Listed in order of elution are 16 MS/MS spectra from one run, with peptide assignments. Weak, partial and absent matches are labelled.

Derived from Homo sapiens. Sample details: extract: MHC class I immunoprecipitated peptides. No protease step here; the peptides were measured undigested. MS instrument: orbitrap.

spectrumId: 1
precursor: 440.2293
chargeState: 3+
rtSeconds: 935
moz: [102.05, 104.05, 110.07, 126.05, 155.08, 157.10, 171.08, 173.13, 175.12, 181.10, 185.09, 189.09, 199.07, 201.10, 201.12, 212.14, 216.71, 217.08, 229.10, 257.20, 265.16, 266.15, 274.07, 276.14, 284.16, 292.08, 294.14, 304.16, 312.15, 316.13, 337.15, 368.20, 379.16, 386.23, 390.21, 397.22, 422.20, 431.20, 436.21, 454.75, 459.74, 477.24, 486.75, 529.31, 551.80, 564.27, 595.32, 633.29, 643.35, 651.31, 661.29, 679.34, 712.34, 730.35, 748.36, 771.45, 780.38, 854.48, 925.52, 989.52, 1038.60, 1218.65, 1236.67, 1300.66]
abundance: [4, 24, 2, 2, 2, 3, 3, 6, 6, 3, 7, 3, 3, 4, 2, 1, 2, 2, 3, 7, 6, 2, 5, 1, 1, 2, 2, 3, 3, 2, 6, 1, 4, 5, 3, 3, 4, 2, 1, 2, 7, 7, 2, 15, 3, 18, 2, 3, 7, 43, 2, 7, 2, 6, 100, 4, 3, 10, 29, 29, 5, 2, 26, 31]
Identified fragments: {"y1": 175.12, "y2": 304.16, "y4": 529.31, "y4^2": 265.16, "y5": 643.35, "y6": 771.45, "y6^2": 386.23, "y7^2": 459.74, "y8": 989.52, "y9^2": 551.80, "y10^2": 595.32, "y10^3": 397.22, "b2": 217.08, "y7-CH4SO": 854.48, "y8-CH4SO": 925.52, "y8-NH3^2": 486.75, "y9-CH4SO": 1038.60, "b2-H2O": 199.07, "b3-H2O": 312.15, "b10-NH3^2": 564.27, "a1": 102.05, "a2": 189.09, "M immonium": 104.05}
Rank 1: ESIAM(+15.99)KNPKER [90%]

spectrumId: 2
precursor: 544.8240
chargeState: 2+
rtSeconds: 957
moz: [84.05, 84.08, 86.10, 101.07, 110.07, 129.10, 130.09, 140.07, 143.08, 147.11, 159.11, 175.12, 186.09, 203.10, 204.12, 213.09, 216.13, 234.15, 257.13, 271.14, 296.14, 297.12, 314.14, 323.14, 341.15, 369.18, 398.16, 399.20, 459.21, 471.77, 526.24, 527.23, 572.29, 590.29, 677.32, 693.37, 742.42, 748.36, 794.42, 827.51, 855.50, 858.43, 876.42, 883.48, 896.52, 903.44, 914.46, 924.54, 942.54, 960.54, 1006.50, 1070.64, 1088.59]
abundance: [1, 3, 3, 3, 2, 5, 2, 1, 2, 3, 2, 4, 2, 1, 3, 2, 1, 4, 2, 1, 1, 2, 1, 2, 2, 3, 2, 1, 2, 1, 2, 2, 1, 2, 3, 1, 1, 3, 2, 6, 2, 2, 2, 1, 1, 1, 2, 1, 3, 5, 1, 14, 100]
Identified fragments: no assignments
Rank 1: no reliable match

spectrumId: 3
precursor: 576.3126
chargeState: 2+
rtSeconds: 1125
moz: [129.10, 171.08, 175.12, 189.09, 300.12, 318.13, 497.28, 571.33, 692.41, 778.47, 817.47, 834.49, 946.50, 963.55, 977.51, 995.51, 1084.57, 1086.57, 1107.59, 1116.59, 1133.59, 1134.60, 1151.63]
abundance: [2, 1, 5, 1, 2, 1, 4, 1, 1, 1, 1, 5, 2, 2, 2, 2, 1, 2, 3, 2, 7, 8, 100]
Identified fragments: {"y1": 175.12, "y7": 963.55, "b2": 189.09, "b3": 318.13, "b8": 977.51, "y4-NH3": 571.33, "y6-NH3": 817.47, "y7-NH3": 946.50, "b2-H2O": 171.08, "b3-H2O": 300.12}
Rank 1: STEFVEKRR [90%]

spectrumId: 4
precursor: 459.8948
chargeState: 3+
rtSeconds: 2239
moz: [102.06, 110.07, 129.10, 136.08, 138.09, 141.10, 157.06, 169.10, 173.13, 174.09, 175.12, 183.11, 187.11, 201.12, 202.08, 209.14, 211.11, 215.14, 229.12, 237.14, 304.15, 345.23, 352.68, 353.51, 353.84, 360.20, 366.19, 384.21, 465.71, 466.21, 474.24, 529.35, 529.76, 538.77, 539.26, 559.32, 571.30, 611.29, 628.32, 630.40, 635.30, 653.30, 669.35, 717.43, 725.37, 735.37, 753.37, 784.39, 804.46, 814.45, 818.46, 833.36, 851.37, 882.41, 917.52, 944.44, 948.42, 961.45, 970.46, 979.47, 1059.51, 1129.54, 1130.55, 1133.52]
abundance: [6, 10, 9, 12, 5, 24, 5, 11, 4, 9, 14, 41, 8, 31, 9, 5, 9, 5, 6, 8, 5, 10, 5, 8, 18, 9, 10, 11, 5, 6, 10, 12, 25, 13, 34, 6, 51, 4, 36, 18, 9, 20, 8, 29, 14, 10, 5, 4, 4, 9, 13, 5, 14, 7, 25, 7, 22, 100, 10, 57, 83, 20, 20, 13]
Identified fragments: {"y1": 175.12, "y3": 360.20, "y4": 474.24, "y5": 571.30, "y6": 628.32, "y7": 725.37, "b2": 237.14, "b3": 384.21, "b6": 653.30, "y6-NH3": 611.29, "b3-H2O": 366.19, "b6-H2O": 635.30, "a2": 209.14, "H immonium": 110.07}
Rank 1: HVFPDGPGPNGQR [99%]

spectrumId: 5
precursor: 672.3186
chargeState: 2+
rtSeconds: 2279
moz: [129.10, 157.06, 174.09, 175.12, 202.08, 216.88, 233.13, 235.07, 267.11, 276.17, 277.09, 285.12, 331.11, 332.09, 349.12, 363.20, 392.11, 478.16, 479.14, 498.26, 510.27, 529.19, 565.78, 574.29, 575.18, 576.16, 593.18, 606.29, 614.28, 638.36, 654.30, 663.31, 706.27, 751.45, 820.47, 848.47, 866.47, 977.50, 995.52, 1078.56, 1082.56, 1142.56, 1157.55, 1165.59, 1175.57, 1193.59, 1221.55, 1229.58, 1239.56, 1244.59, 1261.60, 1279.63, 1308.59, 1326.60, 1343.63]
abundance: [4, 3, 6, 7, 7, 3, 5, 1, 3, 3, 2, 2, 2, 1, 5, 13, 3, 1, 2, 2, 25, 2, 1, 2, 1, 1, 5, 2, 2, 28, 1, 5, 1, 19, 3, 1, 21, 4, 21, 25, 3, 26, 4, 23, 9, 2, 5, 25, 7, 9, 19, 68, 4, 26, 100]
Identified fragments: {"y1": 175.12, "y2": 276.17, "y3": 363.20, "y4": 510.27, "y5": 638.36, "y6": 751.45, "y7": 866.47, "y8": 995.52, "y8^2": 498.26, "y9": 1142.56, "y10": 1229.58, "b2": 202.08, "b3": 349.12, "b4": 478.16, "b5": 593.18, "b6": 706.27, "y7-H2O": 848.47, "y8-H2O": 977.50, "y9-CH4SO": 1078.56, "y10-CH4SO": 1165.59, "y10-H2O^2": 606.29, "b3-CH4SO": 285.12, "b3-H2O": 331.11, "b3-NH3": 332.09, "b5-CH4SO": 529.19, "b5-H2O": 575.18, "b5-NH3": 576.16, "a2": 174.09, "p-H2O^2": 663.31, "p": 1343.63, "internal SM(+15.99)": 235.07, "internal M(+15.99)E": 277.09, "internal M(+15.99)ED": 392.11, "internal SM(+15.99)ED": 479.14}
Rank 1: NSM(+15.99)EDIKFSTR [99%]

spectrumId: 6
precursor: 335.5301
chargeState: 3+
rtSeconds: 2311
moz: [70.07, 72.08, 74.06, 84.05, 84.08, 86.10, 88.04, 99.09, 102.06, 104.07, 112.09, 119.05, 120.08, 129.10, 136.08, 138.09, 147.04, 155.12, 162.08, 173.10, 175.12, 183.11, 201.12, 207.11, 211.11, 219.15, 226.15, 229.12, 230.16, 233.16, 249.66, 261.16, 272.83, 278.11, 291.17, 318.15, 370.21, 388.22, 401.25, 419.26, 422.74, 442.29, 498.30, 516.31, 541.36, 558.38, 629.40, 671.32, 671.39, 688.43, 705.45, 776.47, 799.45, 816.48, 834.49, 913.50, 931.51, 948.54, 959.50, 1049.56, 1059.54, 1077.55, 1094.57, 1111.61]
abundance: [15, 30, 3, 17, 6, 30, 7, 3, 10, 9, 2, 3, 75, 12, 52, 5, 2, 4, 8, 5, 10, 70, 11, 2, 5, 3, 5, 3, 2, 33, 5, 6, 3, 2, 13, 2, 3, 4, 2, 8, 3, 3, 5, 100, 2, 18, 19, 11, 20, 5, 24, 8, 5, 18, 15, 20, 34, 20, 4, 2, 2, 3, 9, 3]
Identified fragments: no assignments
Rank 1: unidentified

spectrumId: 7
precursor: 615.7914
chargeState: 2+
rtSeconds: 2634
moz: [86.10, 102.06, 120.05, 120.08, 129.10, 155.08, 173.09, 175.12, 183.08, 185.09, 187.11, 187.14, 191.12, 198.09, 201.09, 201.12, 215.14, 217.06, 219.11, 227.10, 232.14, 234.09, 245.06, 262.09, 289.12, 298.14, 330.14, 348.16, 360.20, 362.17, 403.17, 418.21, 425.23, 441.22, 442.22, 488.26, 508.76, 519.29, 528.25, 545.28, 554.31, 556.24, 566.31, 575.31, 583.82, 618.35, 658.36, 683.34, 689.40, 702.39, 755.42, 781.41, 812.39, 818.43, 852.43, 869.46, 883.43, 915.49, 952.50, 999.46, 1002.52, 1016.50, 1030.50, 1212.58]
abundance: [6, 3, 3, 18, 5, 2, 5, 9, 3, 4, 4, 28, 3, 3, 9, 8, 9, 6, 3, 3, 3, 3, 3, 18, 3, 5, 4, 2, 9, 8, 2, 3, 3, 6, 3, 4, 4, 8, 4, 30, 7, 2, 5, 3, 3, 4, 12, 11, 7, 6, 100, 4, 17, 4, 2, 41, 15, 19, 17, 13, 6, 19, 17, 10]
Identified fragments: {"y1": 175.12, "y3": 441.22, "y4": 554.31, "y5": 683.34, "y6": 812.39, "y7": 883.43, "y7^2": 442.22, "y8": 1030.50, "b2": 201.09, "b3": 348.16, "b2-H2O": 183.08, "b3-H2O": 330.14, "a1": 102.06, "a2": 173.09, "L/I immonium": 86.10, "F immonium": 120.08}
Rank 1: EAFAEELHER [99%]
Likely co-fragmented peptide: TIM(+15.99)NPIGQGAGR (2+), giving b2 215.14, y2 232.14, y4 360.20, b3 362.17, y5 488.26, y6 545.28, y7 658.36, y8 755.42, y9 869.46, y10 1016.50

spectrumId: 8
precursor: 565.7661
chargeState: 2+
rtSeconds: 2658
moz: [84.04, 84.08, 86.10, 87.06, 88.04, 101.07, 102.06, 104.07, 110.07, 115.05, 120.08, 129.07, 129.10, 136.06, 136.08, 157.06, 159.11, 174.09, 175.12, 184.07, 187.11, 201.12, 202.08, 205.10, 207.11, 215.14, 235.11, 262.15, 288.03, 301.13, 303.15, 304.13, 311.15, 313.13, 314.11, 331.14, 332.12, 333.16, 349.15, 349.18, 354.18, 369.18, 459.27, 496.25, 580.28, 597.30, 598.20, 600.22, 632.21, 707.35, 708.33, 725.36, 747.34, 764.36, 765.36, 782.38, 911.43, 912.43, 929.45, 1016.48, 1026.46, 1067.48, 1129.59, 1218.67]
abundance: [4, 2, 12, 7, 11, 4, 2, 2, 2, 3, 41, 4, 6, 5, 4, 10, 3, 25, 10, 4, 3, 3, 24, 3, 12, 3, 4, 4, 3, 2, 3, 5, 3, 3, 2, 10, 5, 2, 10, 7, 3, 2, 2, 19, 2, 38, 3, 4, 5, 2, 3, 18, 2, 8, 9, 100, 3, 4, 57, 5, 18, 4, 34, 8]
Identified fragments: no assignments
Rank 1: not identified

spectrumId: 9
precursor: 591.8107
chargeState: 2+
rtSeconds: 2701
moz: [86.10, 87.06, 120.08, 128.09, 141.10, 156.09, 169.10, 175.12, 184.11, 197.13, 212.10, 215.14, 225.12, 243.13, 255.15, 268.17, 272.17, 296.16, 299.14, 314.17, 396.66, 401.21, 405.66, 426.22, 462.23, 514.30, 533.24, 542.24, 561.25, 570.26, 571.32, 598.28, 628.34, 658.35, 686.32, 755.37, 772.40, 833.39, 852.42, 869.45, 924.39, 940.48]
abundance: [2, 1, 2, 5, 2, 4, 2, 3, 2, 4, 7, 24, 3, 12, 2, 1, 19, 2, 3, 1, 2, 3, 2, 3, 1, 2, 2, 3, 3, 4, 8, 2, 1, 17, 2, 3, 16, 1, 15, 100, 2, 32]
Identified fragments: {"y1": 175.12, "y2": 272.17, "y3": 401.21, "y4": 514.30, "y5": 571.32, "y6": 658.35, "y9": 940.48, "b2": 243.13, "y2-NH3": 255.15, "y9-NH3^2": 462.23, "b2-H2O": 225.12, "a2": 215.14, "internal GPSG": 299.14, "L/I immonium": 86.10}
Rank 1: ELQGPSGLEPR [98%]

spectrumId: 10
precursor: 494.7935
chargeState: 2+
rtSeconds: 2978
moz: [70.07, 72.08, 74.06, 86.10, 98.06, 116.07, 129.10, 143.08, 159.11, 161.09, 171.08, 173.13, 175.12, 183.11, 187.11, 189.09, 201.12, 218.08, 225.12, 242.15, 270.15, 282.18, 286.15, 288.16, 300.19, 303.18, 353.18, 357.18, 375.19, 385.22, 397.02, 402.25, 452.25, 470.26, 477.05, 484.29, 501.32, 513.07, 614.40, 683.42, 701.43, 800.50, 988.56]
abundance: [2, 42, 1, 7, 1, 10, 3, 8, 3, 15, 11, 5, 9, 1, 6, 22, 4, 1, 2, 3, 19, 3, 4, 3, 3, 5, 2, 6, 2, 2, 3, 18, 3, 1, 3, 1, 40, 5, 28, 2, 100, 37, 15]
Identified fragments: {"y1": 175.12, "y5": 614.40, "y6": 701.43, "y7": 800.50, "b2": 189.09, "b3": 288.16, "b4": 375.19, "y6-H2O": 683.42, "b2-H2O": 171.08, "b3-H2O": 270.15, "b4-H2O": 357.18, "a1": 74.06, "a2": 161.09, "internal SV-CO": 159.11, "internal SV": 187.11, "P immonium": 70.07, "V immonium": 72.08, "L/I immonium": 86.10}
Rank 1: TSVSKTLPR [70%]; other [30%]

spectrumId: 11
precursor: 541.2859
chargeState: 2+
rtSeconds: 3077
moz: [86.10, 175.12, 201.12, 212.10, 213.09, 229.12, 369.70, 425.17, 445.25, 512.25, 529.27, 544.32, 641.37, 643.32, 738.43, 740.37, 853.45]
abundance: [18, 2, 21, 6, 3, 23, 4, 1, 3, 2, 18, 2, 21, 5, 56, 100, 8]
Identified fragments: {"y1": 175.12, "y4": 529.27, "y5": 643.32, "y6": 740.37, "y7": 853.45, "b2": 229.12, "y4-NH3": 512.25, "a2": 201.12, "internal PN": 212.10, "L/I immonium": 86.10}
Rank 1: DIIPNPQER [95%]

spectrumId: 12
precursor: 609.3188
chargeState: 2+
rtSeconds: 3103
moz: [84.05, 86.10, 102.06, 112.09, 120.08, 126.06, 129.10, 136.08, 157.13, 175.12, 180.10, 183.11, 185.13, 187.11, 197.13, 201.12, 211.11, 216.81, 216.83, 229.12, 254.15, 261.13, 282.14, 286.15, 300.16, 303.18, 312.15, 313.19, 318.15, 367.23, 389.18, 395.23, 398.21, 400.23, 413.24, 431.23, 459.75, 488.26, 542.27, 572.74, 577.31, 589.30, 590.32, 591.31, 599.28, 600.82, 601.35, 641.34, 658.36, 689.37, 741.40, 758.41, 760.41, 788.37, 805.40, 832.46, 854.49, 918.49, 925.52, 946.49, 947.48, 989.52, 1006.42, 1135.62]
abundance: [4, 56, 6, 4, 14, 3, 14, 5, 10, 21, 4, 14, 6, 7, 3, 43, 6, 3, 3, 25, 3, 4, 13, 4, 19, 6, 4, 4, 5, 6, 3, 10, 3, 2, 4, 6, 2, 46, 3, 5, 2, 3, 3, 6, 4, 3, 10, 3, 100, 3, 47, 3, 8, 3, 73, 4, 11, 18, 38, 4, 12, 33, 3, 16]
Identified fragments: {"y1": 175.12, "y2": 303.18, "y3": 431.23, "y4": 488.26, "y5": 601.35, "y6": 658.36, "y7": 805.40, "y8": 918.49, "y8^2": 459.75, "y9": 989.52, "b2": 229.12, "b3": 300.16, "b4": 413.24, "y2-NH3": 286.15, "y6-NH3": 641.34, "y7-CH4SO": 741.40, "y7-NH3": 788.37, "y8-CH4SO": 854.49, "y9-CH4SO": 925.52, "b2-H2O": 211.11, "b3-H2O": 282.14, "b4-H2O": 395.23, "b5-H2O": 542.27, "b6-H2O": 599.28, "a1": 102.06, "a2": 201.12, "internal AL-CO": 157.13, "internal AL": 185.13, "internal LM(+15.99)": 261.13, "internal LM(+15.99)G": 318.15, "internal ALM(+15.99)G": 389.18, "E-H2O immonium": 84.05, "L/I immonium": 86.10, "R-NH3 immonium": 112.09}
Rank 1: EVALM(+15.99)GLGQQR [99%]

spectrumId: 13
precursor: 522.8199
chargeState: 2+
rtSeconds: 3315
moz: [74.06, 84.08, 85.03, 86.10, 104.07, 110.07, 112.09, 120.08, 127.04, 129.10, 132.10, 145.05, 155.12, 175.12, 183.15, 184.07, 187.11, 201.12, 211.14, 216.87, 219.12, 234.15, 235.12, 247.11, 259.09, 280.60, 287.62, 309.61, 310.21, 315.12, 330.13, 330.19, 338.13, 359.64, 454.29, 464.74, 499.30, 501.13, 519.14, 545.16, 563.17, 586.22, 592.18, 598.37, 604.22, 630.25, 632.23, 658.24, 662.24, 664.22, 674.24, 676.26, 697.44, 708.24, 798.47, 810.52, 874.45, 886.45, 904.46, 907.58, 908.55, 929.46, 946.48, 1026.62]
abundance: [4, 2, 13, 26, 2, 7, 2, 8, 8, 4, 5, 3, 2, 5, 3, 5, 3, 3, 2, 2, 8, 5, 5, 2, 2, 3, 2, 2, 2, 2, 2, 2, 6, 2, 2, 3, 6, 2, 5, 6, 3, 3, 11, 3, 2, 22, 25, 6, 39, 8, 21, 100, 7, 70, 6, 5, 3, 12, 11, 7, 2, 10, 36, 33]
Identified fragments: {"y1": 175.12, "y5": 499.30, "y6": 598.37, "y7": 697.44, "y8": 810.52, "y9": 907.58, "y9^2": 454.29, "b2": 235.12, "b3-H2O": 330.19, "L/I immonium": 86.10, "H immonium": 110.07, "R-NH3 immonium": 112.09}
Rank 1: HPIVVPGLGR [90%]

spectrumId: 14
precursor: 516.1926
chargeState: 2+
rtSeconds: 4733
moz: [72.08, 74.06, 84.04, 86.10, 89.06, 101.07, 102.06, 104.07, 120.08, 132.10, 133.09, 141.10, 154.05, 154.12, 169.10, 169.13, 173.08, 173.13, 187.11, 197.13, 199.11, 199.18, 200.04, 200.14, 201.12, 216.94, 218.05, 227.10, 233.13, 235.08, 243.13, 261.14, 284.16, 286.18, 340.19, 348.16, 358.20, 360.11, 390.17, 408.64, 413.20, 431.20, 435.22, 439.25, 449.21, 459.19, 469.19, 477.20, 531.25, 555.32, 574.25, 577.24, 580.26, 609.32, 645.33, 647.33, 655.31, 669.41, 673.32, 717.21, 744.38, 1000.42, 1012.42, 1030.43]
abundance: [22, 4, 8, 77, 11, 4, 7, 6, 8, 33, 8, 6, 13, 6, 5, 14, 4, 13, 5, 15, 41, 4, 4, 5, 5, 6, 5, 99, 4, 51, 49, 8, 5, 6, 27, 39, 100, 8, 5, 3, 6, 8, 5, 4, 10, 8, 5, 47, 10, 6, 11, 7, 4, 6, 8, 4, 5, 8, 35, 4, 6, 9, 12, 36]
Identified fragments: no assignments
Rank 1: no confident match

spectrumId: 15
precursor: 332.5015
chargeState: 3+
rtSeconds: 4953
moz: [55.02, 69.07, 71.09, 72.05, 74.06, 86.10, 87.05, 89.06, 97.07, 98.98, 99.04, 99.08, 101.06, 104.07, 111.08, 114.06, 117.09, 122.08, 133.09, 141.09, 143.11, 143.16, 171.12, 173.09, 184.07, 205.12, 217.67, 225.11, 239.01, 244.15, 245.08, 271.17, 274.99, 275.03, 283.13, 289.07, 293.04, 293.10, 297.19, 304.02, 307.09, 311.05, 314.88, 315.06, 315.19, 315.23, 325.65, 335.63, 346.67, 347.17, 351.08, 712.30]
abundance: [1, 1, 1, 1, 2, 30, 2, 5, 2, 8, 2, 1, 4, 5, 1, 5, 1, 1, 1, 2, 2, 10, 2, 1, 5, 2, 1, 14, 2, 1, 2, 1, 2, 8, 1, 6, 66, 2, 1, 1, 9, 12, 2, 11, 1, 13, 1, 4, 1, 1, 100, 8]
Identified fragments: no assignments
Rank 1: unknown

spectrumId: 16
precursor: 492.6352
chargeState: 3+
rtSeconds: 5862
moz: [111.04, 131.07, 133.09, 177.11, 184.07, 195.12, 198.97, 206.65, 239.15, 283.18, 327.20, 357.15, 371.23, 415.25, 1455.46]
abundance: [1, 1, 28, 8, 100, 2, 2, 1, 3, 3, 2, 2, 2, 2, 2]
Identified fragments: no assignments
Rank 1: no reliable match